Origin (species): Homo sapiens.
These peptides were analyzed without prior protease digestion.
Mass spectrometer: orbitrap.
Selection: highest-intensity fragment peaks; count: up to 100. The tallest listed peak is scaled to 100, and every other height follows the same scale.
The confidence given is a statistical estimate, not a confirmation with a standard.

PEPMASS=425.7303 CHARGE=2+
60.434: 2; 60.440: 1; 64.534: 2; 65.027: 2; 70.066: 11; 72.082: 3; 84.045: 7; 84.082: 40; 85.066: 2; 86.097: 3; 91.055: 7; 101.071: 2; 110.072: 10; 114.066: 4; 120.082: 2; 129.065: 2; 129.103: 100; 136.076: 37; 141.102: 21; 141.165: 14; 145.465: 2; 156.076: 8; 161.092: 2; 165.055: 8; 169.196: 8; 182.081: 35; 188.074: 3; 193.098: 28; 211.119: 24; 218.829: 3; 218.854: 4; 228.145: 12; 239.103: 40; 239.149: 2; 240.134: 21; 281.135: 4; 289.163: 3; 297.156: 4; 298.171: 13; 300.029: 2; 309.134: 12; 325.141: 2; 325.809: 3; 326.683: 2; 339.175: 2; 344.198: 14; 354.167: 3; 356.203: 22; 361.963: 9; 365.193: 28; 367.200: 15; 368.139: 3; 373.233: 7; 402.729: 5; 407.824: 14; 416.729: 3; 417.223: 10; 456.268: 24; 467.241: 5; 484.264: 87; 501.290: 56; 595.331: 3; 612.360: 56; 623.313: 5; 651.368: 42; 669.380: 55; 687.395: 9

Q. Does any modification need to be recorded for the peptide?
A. No reportable modification.

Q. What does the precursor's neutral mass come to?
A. Computed: 849.446 Da. Method: (m/z − 1.00728) × 2.

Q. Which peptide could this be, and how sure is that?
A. ARAGQKGY (99%)

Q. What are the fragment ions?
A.
84.045 → Imm-Q-17
84.082 → Imm-K-17
101.071 → Imm-Q
129.065 → int(AG)
136.076 → Imm-Y
182.081 → y1
211.119 → b2-17
228.145 → b2
239.103 → y2
298.171 → b6-17^2
326.683 → b7-17^2
339.175 → b4-17
356.203 → b4
367.200 → y3
416.729 → prec-18^2
417.223 → prec-17^2
456.268 → a5
467.241 → b5-17
484.264 → b5
595.331 → b6-17
612.360 → b6
623.313 → y6
651.368 → b7-18
669.380 → b7

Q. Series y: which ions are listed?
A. y1, y2, y3 and y6.

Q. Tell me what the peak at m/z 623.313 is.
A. That peak, m/z 623.313, is y6: the last 6 residues (AGQKGY), charge 1+.